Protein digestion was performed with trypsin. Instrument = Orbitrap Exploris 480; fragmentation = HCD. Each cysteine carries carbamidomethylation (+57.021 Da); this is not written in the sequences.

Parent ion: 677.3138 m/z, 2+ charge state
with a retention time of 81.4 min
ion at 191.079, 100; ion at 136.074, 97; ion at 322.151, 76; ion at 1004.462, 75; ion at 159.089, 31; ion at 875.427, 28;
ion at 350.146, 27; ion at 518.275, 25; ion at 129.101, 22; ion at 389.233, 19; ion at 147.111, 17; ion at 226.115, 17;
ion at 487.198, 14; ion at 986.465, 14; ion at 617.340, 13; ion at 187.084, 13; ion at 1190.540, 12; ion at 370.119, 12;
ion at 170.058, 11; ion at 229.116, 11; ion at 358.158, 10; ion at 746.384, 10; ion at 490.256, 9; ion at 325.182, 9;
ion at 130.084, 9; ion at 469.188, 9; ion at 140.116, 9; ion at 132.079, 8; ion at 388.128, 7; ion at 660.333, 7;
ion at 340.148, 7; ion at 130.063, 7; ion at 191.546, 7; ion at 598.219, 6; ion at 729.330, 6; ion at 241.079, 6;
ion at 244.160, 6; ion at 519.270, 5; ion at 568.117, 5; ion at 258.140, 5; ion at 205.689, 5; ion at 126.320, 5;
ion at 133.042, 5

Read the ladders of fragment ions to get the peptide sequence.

The neutral mass of the precursor (m/z 677.3138, 2+) is 1352.613 Da.

The y-ion series, read from the C-terminus, with a start of 19.018 (water plus a proton):
y1 147.111: +128.093 = K
y3 389.233: +242.122 = a mass that would fit E + L/I, or K + N
y4 518.275: +129.042 = E
y5 617.340: +99.065 = V
y6 746.384: +129.044 = E
y7 875.427: +129.043 = E
y8 1004.462: +129.035 = E
y9 1190.540: +186.078 = W
Remaining mass between the last y ion and MH+: 163.08 = Y

These steps get as far as YWEEEVE[242.122]K, leaving the gaps open.

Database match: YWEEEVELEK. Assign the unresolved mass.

LE accounts for the 242.122 gap (calc. 242.127).
The whole peptide comes to 1352.614 Da, against 1352.613 measured.

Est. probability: 99%
Matched peaks: y1-H2O (129.101) | y1-NH3 (130.084) | Imm-Y (136.074) | y1 (147.111) | Imm-W (159.089) | internal EV (229.116) | y2-H2O (258.140) | a2 (322.151) | internal EEV-H2O (340.148) | b2 (350.146) | internal EEV (358.158) | internal EEE-H2O (370.119) | internal EEE (388.128) | y3 (389.233) | internal EEEV (487.198) | y4 (518.275) | y5 (617.340) | y6 (746.384) | y7 (875.427) | y8-H2O (986.465) | y8 (1004.462) | y9 (1190.540)